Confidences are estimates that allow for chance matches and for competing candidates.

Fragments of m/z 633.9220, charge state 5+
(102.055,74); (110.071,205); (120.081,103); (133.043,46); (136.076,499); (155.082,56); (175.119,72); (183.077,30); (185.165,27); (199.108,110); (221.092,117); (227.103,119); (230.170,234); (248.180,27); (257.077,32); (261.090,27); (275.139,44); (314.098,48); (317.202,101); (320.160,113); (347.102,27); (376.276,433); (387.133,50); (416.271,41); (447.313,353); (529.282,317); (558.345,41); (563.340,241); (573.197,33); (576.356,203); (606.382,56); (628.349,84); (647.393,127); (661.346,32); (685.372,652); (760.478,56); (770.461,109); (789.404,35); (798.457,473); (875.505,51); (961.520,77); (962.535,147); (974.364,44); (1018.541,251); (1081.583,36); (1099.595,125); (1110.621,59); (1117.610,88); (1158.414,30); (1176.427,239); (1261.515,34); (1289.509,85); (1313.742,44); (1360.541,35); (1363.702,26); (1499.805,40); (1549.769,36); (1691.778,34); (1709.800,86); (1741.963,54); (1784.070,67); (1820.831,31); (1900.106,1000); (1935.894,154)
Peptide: [TMT6plex]-SPDVGLYGVIPEC[Carbamidomethyl]GETYHSDLAEAK[TMT6plex], 0.99
PTMs: a TMT 6/10/11-plex tag on the N-terminus, carbamidomethylation on C13 and a TMT 6/10/11-plex tag on K25
Formula: C134[13C]8H219N31[15N]2O46S
Calculated mass: 3164.5742 Da
Precursor mass error: -0.2 ppm
Bonds covered: 20 of 24
Source protein: Ras GTPase-activating-like protein IQGAP1 (IQGAP1, P46940)
Taxon: Homo sapiens
Stretches of unproven order: P2-D3, P11-E12, G14-E15, T16-Y17
Annotated peaks:
y1+	376.28
y2+	447.31
y3+	576.36
y4+	647.39
y5+	760.48
y6+	875.51
y7+	962.54
y8+	1099.60
y10+	1363.70
y12+	1549.77
y13+	1709.80
y15+	1935.89
b1+	317.20
b3+	529.28
b4+	628.35
b5+	685.37
b6+	798.46
b7+	961.52
b8+	1018.54
b9+	1117.61
y3-H2O+	558.35
y8-H2O+	1081.58
y13-H2O+	1691.78
y14-H2O+	1820.83
a6+	770.46
internal-PE-CO	199.11
internal-YG	221.09
internal-PE	227.10
internal-YGV	320.16
internal-EC[Carbamidomethyl]G	347.10
internal-PEC[Carbamidomethyl]	387.13
internal-PEC[Carbamidomethyl]GE	573.20
imm(E)	102.06
imm(H)	110.07
imm(C(cam))	133.04
imm(Y)	136.08
intact tag	230.17

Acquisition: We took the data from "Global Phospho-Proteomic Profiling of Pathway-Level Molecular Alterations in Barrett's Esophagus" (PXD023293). Species of origin: Homo sapiens. Digested with trypsin. Instrument | Q Exactive HF-X. These are deconvoluted peaks, so an ion of higher charge, the precursor included, can appear at its 1+ m/z.